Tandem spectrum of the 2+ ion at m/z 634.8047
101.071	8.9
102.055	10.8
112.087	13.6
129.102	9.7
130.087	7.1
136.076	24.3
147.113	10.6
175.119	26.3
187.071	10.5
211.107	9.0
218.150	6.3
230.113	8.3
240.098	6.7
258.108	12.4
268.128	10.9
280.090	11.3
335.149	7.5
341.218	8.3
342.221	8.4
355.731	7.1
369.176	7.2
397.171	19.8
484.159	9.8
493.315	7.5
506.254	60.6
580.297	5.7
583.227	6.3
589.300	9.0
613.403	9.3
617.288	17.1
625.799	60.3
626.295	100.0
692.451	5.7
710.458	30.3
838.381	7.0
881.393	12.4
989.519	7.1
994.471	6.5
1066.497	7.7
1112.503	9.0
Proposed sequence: not identified
Neutral mass: 1267.595 Da

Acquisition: The proteins had been digested by trypsin. Measured on Q Exactive HF (HCD).